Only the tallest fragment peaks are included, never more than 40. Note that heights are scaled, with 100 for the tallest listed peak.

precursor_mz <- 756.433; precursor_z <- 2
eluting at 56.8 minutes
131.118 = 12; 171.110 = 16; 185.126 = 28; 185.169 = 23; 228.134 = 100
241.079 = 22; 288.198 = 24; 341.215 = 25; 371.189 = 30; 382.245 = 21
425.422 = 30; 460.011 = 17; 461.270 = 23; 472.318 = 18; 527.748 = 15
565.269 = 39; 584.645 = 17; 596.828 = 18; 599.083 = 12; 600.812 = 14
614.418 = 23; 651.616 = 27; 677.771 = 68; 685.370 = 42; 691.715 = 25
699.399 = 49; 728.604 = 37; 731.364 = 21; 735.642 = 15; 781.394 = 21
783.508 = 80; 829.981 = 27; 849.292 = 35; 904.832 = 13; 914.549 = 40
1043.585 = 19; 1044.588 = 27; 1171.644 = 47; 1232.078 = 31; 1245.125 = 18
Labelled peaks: b2 = 228.134 | y2 = 288.198 | b3 = 341.215 | internal LQE = 371.189 | y4 = 472.318 | y12^2 = 699.399 | y7 = 783.508 | y8 = 914.549 | y9 = 1043.585 | y10 = 1171.644
Best match: [Carbamyl]-ALLQEMPLTALLR
P(correct): 0.75
Close rivals: none close

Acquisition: Material from Homo sapiens was analysed. Recorded for this sample: strain: HepaRG; material: differentiated HepaRG cells. The proteins were cleaved with trypsin. These spectra were measured on 6550 iFunnel Q-TOF LC/MS.